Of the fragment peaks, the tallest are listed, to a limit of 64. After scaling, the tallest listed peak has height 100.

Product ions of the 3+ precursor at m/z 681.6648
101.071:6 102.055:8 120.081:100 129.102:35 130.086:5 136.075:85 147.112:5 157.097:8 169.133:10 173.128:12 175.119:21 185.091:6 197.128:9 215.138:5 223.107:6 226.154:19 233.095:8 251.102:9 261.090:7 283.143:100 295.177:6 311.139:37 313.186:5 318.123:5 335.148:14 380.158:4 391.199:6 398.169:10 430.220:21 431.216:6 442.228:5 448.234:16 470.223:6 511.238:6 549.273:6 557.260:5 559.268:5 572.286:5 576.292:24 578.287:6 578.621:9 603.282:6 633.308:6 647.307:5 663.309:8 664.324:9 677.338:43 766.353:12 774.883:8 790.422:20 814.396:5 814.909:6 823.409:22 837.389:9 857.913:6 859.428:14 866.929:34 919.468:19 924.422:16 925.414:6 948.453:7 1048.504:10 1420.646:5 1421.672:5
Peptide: FYSPKEDKEELTQIC(cam)R
Est. probability: 0.99
Runners-up: -
Chemical formula: C89H139N23O30S; Monoisotopic mass: 2041.9779 Da; Precursor error: -2.6 ppm; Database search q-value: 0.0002; Taxon: Salmo salar
Annotation: 101.071 (Imm-Q); 102.055 (Imm-E); 120.081 (Imm-F); 136.075 (Imm-Y); 157.097 (int SP-CO); 175.119 (y1); 185.091 (int SP); 197.128 (int LT-H2O); 215.138 (int LT); 223.107 (int YS-CO); 226.154 (int PK); 251.102 (int YS); 283.143 (a2); 295.177 (int SPK-H2O); 311.139 (b2); 313.186 (int SPK); 318.123 (y2-NH3); 335.148 (y2); 380.158 (b3-H2O); 398.169 (b3); 430.220 (y3-H2O); 442.228 (int SPKE); 448.234 (y3); 470.223 (int PKED); 549.273 (y13+++); 559.268 (y4-NH3); 576.292 (y4); 578.287 (y14+++); 578.621 (y14+++ isotope); 677.338 (y5); 774.883 (y12++); 790.422 (y6); 814.396 (y13-H2O++); 814.909 (y13-NH3++); 823.409 (y13++); 857.913 (y14-H2O++); 866.929 (y14++); 919.468 (y7); 948.453 (y15++); 1048.504 (y8)

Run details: Sampled organism(s): Salmo salar. Sample details: material: blood serum. The enzyme used for digestion was trypsin. Instrument: Q Exactive; fragmentation: HCD.